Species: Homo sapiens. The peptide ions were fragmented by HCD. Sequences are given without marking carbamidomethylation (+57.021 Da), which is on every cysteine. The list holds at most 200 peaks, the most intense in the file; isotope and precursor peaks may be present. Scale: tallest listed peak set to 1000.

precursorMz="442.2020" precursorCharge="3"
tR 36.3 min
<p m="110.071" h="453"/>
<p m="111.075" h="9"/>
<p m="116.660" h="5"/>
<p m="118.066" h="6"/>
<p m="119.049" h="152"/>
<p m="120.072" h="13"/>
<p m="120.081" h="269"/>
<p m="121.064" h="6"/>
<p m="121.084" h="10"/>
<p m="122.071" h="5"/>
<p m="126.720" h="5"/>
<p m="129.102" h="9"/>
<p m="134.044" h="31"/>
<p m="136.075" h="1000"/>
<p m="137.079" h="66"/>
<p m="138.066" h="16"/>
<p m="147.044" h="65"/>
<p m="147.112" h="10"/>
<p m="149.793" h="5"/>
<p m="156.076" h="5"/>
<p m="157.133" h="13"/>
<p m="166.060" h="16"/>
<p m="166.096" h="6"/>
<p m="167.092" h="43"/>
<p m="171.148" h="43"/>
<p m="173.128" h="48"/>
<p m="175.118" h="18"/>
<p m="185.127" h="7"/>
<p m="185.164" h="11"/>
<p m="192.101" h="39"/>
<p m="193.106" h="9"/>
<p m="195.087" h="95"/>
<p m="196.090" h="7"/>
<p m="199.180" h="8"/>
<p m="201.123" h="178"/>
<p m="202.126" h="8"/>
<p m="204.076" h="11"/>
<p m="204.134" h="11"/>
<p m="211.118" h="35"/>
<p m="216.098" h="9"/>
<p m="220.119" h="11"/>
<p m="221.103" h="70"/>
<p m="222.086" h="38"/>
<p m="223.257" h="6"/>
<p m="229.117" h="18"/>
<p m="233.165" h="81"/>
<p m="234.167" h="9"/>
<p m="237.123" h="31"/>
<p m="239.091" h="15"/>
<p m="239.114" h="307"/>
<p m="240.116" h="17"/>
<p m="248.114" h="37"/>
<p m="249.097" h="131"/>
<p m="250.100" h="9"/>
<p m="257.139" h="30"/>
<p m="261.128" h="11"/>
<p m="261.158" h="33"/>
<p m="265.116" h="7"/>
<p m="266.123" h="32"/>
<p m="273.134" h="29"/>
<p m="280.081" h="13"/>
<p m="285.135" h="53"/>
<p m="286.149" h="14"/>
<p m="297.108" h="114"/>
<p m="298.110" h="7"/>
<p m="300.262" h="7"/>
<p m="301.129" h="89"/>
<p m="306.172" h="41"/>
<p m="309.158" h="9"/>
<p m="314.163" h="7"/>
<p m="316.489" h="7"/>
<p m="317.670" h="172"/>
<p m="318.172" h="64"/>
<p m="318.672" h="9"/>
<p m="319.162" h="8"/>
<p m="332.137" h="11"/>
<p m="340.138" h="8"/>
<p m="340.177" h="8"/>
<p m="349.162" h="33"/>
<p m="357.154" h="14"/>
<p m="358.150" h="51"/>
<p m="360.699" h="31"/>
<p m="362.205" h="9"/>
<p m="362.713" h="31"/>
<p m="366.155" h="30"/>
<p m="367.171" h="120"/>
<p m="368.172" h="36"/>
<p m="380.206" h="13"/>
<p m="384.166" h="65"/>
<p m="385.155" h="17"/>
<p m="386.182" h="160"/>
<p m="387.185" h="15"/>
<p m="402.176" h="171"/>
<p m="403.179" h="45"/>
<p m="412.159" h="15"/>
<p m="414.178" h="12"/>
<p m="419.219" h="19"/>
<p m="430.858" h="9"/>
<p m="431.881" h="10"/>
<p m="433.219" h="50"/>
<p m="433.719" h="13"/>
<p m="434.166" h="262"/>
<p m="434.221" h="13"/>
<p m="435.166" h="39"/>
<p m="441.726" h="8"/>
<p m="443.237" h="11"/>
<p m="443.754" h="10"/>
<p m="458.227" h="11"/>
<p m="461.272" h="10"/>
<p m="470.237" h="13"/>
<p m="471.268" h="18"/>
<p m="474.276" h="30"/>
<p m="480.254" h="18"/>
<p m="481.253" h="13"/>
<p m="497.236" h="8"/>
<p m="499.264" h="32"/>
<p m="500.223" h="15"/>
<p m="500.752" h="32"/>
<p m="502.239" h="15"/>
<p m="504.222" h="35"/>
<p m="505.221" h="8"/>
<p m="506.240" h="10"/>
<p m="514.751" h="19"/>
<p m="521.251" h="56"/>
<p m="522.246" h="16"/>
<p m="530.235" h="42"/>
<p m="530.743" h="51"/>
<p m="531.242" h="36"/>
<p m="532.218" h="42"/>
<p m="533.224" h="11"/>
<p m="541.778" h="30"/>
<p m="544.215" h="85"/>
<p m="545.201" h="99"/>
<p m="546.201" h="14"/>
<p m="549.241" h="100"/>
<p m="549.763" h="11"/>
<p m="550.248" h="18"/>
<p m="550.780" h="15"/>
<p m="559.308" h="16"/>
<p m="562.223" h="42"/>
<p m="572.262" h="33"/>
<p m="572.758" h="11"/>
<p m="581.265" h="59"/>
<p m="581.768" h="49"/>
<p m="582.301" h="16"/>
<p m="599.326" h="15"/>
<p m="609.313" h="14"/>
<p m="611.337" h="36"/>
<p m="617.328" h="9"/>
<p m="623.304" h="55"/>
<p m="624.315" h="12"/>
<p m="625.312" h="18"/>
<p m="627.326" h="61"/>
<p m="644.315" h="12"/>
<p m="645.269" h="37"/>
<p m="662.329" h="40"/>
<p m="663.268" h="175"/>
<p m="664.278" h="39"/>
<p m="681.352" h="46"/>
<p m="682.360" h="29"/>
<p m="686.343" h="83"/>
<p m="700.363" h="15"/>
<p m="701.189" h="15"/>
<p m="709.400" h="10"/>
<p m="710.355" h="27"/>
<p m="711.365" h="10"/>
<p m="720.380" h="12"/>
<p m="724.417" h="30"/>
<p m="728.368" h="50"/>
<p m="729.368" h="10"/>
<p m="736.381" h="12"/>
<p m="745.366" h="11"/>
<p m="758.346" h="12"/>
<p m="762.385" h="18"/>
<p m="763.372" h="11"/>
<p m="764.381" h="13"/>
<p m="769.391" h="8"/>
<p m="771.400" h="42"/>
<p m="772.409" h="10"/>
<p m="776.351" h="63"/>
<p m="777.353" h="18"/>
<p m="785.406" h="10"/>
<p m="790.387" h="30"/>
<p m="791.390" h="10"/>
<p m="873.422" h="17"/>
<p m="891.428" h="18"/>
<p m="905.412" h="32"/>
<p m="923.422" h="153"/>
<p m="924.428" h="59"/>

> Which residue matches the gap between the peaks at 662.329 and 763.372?
The step is 101.043; threonine (T) has residue mass 101.048 and matches it.

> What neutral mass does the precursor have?
In daltons, 1323.584, from (m/z − 1.00728) × 3.

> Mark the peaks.
134.044 [y1], 297.108 [y2], 434.166 [y3], 562.223 [y4], 663.268 [y5], 332.137 [y5^2+], 776.351 [y6], 923.422 [y7], 530.743 [y8^2+], 581.265 [y9^2+], 265.116 [b2], 402.176 [b3], 549.241 [b4], 662.329 [b5], 763.372 [b6], 891.428 [b7], 514.751 [b8^2+], 544.215 [y4-H2O], 545.201 [y4-NH3], 645.269 [y5-H2O], 758.346 [y6-H2O], 905.412 [y7-H2O], 572.262 [y9-H2O^2+], 384.166 [b3-H2O], 266.123 [b4-H2O^2+], 644.315 [b5-H2O], 745.366 [b6-H2O], 873.422 [b7-H2O], 506.240 [b8-NH3^2+], 237.123 [a2], 521.251 [a4], 211.118 [int(TH-CO)], 221.103 [int(TH-H2O)], 233.165 [int(FL-CO)], 239.114 [int(TH)], 257.139 [int(HF-CO)], 261.158 [int(FL)], 273.134 [int(HY-CO)], 285.135 [int(HF)], 301.129 [int(HY)], 349.162 [int(TQH-H2O)], 362.205 [int(FLT)], 367.171 [int(TQH)], 368.172 [int(THF-H2O)], 386.182 [int(THF)], 480.254 [int(LTQH)], 499.264 [int(THFL)], 530.235 [int(TQHY)], 110.071 [imm H], 120.081 [imm F], 136.075 [imm Y], 111.075 [imm H M+1], 121.084 [imm F M+1], 137.079 [imm Y M+1], 234.167 [int(FL-CO) M+1], 240.116 [int(TH) M+1], 298.110 [y2 M+1], 387.185 [int(THF) M+1], 403.179 [b3 M+1], 435.166 [y3 M+1], 531.242 [y8^2+ M+1], 546.201 [y4-NH3 M+1], 550.248 [b4 M+1], 572.758 [y9-H2O^2+ M+1], 581.768 [y9^2+ M+1], 777.353 [y6 M+1], 924.428 [y7 M+1]

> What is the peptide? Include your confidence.
- YTHFLTQHYD - 0.99

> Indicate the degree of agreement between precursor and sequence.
-3.2 ppm, based on a calculated m/z of 442.2034.

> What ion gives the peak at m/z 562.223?
m/z: 562.223 | Ion: y4 | Description: the last 4 residues (QHYD), charge 1+